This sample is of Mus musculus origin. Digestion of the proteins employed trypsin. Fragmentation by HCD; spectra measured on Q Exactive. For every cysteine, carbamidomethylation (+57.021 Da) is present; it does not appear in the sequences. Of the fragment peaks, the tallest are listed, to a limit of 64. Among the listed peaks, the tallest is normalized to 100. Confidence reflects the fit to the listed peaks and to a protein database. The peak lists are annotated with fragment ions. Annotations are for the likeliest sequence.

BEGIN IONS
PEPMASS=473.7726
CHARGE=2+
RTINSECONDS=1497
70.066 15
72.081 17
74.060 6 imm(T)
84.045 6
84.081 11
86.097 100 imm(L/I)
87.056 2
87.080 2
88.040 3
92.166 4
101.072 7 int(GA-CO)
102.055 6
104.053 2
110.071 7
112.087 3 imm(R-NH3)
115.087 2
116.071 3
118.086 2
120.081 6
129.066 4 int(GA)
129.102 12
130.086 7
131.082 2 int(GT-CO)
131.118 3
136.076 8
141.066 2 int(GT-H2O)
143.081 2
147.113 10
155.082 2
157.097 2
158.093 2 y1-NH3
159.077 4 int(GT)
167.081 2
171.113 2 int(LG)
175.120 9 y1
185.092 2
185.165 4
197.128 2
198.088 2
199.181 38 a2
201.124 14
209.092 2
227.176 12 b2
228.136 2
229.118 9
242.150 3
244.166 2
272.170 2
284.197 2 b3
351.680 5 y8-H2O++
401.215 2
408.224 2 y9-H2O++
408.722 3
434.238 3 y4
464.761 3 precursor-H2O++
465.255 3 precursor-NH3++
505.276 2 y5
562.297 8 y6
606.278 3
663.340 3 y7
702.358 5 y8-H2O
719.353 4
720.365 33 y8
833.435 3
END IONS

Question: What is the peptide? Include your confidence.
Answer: {"LLGTGATTGR": "near certain"}

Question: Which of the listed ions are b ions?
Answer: b2 and b3.

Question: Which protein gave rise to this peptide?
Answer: SH3 and multiple ankyrin repeat domains protein 3 (Shank3, Q4ACU6), residues 1058 to 1067.